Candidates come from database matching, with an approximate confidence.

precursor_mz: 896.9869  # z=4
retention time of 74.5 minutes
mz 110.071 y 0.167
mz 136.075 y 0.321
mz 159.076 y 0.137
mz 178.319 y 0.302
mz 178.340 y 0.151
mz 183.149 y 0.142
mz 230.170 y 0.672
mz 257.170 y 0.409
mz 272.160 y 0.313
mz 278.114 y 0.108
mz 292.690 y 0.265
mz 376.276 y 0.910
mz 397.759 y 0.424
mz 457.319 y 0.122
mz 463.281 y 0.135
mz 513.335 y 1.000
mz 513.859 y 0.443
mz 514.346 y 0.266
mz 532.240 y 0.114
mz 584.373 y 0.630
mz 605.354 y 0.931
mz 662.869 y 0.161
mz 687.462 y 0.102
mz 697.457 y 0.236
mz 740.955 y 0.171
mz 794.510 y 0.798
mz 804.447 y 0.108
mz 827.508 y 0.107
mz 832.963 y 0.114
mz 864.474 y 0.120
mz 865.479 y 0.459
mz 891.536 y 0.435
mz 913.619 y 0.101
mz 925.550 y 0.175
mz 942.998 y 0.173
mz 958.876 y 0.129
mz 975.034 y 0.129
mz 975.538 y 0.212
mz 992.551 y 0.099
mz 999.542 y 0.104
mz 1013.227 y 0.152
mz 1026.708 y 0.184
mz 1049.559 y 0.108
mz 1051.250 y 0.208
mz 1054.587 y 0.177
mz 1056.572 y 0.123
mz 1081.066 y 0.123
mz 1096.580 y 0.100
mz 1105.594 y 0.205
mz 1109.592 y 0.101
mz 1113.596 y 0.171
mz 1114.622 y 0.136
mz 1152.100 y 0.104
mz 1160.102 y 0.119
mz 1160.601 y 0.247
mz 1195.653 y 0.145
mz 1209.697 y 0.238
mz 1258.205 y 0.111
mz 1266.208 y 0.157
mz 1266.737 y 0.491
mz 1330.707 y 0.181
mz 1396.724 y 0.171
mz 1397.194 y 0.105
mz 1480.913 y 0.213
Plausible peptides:
  TGLYNYYDDEK(+229.16)EK(+229.16)LQIVEMPLAHK(+229.16) (0.90)
Calculated monoisotopic mass: 3583.9205 Da
Matched intensity: 52%
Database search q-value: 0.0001
Order not shown by the fragments: T1-G2, Y4-D9, E10-Q15, I16-V17
Peak labels:
513.335 → y2
376.276 → y1
794.510 → y5
230.170 → whole tag
584.373 → y3
1266.737 → y9
397.759 → y5^2
257.170 → y2^2
136.075 → immonium Y
272.160 → b3
292.690 → y3^2
1160.601 → b15^2 M+1
697.457 → y4
1330.707 → b18^2
1054.587 → y7
925.550 → y6
110.071 → immonium H
1195.653 → p^3
159.076 → b2
463.281 → y6^2
1160.102 → b15^2
532.240 → b5-NH3
278.114 → int(YN)
827.508 → y15^3

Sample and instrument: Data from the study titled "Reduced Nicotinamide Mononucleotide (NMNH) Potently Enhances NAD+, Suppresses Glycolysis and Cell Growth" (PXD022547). This sample is of Homo sapiens origin. The sample: material: cultured cells. Digestion enzyme: trypsin. The instrument in this experiment was Orbitrap Fusion Lumos; ions were fragmented by HCD.